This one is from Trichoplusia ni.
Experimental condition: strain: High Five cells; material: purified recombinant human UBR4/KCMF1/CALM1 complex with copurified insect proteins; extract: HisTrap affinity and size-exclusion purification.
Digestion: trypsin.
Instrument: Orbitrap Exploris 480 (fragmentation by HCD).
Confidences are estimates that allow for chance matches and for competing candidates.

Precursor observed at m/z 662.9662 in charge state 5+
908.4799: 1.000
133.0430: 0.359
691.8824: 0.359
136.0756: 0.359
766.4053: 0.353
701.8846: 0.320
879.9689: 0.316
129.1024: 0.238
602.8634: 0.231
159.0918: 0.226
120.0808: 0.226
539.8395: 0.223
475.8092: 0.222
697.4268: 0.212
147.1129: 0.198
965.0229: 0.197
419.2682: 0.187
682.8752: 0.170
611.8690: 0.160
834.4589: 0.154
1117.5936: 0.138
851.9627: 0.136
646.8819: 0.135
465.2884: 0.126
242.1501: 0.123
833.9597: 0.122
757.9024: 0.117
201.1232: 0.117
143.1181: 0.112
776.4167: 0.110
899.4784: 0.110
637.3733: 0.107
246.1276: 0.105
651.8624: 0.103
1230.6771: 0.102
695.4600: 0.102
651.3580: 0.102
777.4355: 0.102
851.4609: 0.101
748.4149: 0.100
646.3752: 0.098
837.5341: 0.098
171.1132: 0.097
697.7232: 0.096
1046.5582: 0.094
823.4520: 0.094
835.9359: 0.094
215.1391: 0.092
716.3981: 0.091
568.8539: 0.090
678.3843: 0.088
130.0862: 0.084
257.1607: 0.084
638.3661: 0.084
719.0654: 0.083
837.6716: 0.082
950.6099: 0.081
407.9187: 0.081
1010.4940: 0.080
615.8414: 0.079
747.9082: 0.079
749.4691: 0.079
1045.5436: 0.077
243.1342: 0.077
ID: SRKPIIAAIQGSC(cam)LGGGLETALAC(cam)HYRIAVK [99%]
Matched intensity: 70%
Protein: Trifunctional enzyme subunit alpha, mitochondrial (LOC113493488, A0A7E5VG73)
Protein positions: 130-160
Organism: Trichoplusia ni
Peak assignments:
m/z 147.1129: y(1)
m/z 749.4691: y(6)
m/z 1046.5582: y(8)
m/z 1117.5936: y(9)
m/z 1230.6771: y(10)
m/z 615.8414: y(10)(2+)
m/z 651.3580: y(11)(2+)
m/z 701.8846: y(12)(2+)
m/z 766.4053: y(13)(2+)
m/z 851.4609: y(15)(2+)
m/z 879.9689: y(16)(2+)
m/z 908.4799: y(17)(2+)
m/z 965.0229: y(18)(2+)
m/z 695.4600: b(6)
m/z 837.5341: b(8)
m/z 419.2682: b(8)(2+)
m/z 950.6099: b(9)
m/z 475.8092: b(9)(2+)
m/z 539.8395: b(10)(2+)
m/z 611.8690: b(12)(2+)
m/z 691.8824: b(13)(2+)
m/z 833.9597: b(17)(2+)
m/z 129.1024: y(1)-18
m/z 130.0862: y(1)-17
m/z 899.4784: y(17)-18(2+)
m/z 602.8634: b(12)-18(2+)
m/z 682.8752: b(13)-18(2+)
m/z 143.1181: LG-28 internal
m/z 171.1132: LG internal
m/z 215.1391: LE-28 internal
m/z 242.1501: IQ internal
m/z 243.1342: LE internal
m/z 133.0430: Imm-C(cam)
m/z 136.0756: Imm-Y
m/z 651.8624: y(11)(2+)+i
m/z 834.4589: b(17)(2+)+i
m/z 851.9627: y(15)(2+)+i